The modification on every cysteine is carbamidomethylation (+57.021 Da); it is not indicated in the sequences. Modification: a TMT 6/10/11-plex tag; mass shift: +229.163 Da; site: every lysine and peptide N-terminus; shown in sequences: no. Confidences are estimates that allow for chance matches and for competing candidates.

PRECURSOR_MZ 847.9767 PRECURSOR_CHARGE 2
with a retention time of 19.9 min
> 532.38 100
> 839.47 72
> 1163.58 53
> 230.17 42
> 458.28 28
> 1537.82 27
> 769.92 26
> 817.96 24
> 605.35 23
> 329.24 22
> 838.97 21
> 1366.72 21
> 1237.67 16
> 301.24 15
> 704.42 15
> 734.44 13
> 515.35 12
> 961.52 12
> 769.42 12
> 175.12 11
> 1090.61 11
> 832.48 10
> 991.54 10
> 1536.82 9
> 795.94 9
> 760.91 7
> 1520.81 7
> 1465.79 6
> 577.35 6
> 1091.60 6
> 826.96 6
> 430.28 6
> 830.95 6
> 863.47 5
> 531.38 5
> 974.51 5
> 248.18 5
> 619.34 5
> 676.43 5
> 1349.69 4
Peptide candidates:
1. VEFVQESDKR (firm)
Elemental formula: C69[13C]8H125N17[15N]2O23 | Neutral mass: 1693.939 Da | Residues whose order the peaks leave open: S7-D8
Ion assignments:
> 532.38 100 (y2+)
> 839.47 72 (parent-NH3++)
> 1163.58 53 (b8+)
> 230.17 42 (cleaved tag)
> 458.28 28 (b2+)
> 1537.82 27 (?)
> 769.92 26 (?)
> 817.96 24 (?)
> 605.35 23 (b3+)
> 329.24 22 (b1+)
> 838.97 21 (parent-H2O++)
> 1366.72 21 (y9+)
> 1237.67 16 (y8+)
> 301.24 15 (a1+)
> 704.42 15 (b4+)
> 734.44 13 (y4+)
> 515.35 12 (y2-NH3+)
> 961.52 12 (b6+)
> 769.42 12 (?)
> 175.12 11 (y1+)
> 1090.61 11 (y7+)
> 832.48 10 (b5+)
> 991.54 10 (y6+)
> 1536.82 9 (?)
> 795.94 9 (?)
> 760.91 7 (?)
> 1520.81 7 (?)
> 1465.79 6 (?)
> 577.35 6 (a3+)
> 1091.60 6 (?)
> 826.96 6 (?)
> 430.28 6 (a2+)
> 830.95 6 (?)
> 863.47 5 (y5+)
> 531.38 5 (?)
> 974.51 5 (y6-NH3+)
> 248.18 5 (?)
> 619.34 5 (y8++)
> 676.43 5 (a4+)
> 1349.69 4 (y9-NH3+)

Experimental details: The sample was prepared from Arabidopsis thaliana. Sample conditions: material: seedling. The proteins had been digested by trypsin. Fragmentation: HCD; instrument: Q Exactive.